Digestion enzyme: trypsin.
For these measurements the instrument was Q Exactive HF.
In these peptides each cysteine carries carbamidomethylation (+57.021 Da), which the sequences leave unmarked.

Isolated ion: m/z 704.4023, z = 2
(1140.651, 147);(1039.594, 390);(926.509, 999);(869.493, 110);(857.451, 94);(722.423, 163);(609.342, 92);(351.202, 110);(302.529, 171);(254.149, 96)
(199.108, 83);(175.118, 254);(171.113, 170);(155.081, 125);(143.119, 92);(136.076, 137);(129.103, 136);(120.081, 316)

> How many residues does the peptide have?
13 amino acid residues.

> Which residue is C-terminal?
Arginine, symbol R.

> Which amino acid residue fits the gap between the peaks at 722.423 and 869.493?
Here the gap is 147.070, a match for phenylalanine (F) with its residue mass of 147.068.

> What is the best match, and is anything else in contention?
IGPTLGFLTYGLR
Confidence: 0.99

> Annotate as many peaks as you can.
926.509 [y8], 1039.594 [y9], 120.081 [immonium F], 175.118 [y1], 171.113 [b2], 722.423 [y6], 1140.651 [y10], 136.076 [immonium Y], 155.081 [GP internal], 869.493 [y7], 351.202 [b4-H2O], 143.119 [a2], 609.342 [y5], 199.108 [PT internal]

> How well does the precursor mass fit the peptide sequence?
The m/z should be 704.4034 in theory, so the error is -1.5 ppm.

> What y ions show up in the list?
y1, y5, y6, y7, y8, y9 and y10.

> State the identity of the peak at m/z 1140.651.
At m/z 1140.651: y10, corresponding to the last 10 residues (TLGFLTYGLR), charge 1+.